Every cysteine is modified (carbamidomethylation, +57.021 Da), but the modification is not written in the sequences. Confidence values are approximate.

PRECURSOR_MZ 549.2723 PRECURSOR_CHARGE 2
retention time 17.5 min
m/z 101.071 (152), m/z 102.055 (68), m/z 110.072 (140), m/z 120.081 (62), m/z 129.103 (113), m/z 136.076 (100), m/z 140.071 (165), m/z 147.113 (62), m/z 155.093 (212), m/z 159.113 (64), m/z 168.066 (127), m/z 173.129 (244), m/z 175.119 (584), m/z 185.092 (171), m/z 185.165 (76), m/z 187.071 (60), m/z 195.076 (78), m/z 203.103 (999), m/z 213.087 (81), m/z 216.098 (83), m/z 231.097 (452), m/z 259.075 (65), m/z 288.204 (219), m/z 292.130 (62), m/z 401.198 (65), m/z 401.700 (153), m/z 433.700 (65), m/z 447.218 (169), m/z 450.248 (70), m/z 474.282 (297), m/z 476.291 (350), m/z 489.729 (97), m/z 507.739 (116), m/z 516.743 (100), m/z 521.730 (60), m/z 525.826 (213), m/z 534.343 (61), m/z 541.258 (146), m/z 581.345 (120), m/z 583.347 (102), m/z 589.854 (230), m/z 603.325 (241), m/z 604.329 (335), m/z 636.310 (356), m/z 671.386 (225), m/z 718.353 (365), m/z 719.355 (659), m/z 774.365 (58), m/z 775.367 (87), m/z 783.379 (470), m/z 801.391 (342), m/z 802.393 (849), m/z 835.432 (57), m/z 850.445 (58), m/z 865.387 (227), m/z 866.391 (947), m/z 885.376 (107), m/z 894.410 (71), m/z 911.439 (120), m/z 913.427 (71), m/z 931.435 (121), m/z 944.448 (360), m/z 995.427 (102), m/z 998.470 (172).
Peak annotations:
y1+: 175.12
y3+: 450.25
y5+: 636.31
y6+: 783.38
y7+: 911.44
y8+: 998.47
y7-NH3+: 894.41
y7-H2O++: 447.22
a2+: 159.11
immonium Q: 101.07
immonium E: 102.06
immonium F: 120.08
What it could be:
- VSQFGEQFR (99%)
Calculated mass: 1096.5302 Da
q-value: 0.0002
Protein match: Protoporphyrinogen IX dehydrogenase [quinone] (hemG, Q9KNI4)
Observed mass: 1096.530 Da
Stretches of unproven order: G5-E6, Q7-F8
Probably co-isolated: TEM(ox)DEWIR (2+), giving b2+ 231.10, y2+ 288.20, y3+ 474.28, y4+ 603.33, y5+ 718.35, y6+ 865.39

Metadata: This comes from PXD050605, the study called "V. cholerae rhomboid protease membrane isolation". The sample was taken from Vibrio cholerae O1 biovar El Tor str. N16961. Sample details: strain: N16961; material: membrane fraction; fraction: gel band 10. Digestion protease: trypsin. MS/MS acquired on Orbitrap Fusion Lumos.